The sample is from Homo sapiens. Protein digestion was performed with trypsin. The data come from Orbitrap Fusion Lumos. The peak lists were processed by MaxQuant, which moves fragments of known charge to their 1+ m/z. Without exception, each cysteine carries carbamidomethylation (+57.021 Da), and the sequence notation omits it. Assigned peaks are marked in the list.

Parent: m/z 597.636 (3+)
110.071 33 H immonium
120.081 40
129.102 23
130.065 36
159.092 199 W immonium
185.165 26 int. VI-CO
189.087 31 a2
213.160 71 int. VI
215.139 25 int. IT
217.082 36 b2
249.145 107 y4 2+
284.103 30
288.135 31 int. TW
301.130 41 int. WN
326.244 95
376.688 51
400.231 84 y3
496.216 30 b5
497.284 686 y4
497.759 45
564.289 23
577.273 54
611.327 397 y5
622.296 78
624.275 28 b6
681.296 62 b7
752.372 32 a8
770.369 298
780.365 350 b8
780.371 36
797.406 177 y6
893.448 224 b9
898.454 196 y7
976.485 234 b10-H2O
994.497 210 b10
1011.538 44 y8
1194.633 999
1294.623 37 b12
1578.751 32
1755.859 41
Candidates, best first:
* SEAAHQGVITWNPPQR | high
Mods: none
Formula: C78H119N25O24
Share of listed intensity explained: 64%
Bond coverage: 10 of 15
Protein: Receptor-type tyrosine-protein phosphatase C (PTPRC, P08575)
Position in protein: 402-417
Protein's organism: Homo sapiens
Measured neutral mass: 1789.886 Da
Order not shown by the fragments: S1-E2, A3-H5, P14-R16